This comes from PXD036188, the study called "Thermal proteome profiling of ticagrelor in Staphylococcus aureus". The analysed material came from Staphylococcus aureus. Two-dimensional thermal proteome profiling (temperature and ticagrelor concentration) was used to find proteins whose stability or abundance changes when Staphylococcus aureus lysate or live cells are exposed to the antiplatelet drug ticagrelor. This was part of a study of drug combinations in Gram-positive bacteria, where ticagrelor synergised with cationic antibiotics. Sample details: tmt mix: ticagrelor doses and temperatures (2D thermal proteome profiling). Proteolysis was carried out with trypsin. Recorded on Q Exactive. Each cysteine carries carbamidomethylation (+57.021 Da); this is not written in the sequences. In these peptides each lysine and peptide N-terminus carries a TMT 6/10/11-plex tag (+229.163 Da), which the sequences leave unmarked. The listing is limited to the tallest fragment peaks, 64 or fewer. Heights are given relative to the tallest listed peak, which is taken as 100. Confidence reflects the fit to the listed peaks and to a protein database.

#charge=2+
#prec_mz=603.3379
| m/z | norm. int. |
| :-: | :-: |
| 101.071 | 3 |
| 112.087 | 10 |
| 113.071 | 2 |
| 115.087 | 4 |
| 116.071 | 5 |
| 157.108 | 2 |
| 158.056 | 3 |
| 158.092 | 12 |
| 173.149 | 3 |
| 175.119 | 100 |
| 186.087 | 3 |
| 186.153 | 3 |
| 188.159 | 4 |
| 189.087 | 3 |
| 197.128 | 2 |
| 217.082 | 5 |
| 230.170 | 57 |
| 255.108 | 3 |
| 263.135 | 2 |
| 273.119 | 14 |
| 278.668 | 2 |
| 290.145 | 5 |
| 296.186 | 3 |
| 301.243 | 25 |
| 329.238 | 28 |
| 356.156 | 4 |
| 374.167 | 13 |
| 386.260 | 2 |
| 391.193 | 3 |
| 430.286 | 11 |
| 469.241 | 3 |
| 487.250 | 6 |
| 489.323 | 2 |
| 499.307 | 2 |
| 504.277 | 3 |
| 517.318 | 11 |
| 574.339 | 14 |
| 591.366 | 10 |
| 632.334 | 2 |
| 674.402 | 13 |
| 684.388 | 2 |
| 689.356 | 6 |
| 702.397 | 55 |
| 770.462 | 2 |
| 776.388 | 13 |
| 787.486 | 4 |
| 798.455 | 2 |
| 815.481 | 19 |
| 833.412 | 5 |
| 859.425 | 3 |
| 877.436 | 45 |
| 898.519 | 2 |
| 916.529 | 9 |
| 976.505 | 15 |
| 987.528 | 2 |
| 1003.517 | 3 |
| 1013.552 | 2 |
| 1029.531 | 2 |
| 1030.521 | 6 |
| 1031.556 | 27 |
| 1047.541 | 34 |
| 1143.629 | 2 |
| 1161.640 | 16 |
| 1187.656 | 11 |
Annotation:
imm(Q): 101.071
imm(R-NH3): 112.087
y1-H2O: 157.108
y1-NH3: 158.092
y1: 175.119
int GQ: 186.087
int TS: 189.087
int TD: 217.082
cleaved tag: 230.170
y2-NH3: 273.119
y2: 290.145
a1: 301.243
b1: 329.238
y3-NH3: 374.167
y3: 391.193
b2: 430.286
y4-NH3: 487.250
a3: 489.323
b3-H2O: 499.307
y4: 504.277
b3: 517.318
b4: 574.339
y5: 632.334
a5: 674.402
b5-H2O: 684.388
y6: 689.356
b5: 702.397
y7: 776.388
a6: 787.486
b6-NH3: 798.455
b6: 815.481
y8-H2O: 859.425
y8: 877.436
b7-H2O: 898.519
b7: 916.529
b8-H2O: 1013.552
b8: 1031.556
Peptide call: VTSGQLTDR
Confidence: 99%
Formula: C47[13C]4H89N14[15N]O18
Monoisotopic mass: 1204.6615 Da
Mass error: -0.2 ppm
Bonds covered: 8 of 8
Residues the ladder does not order: none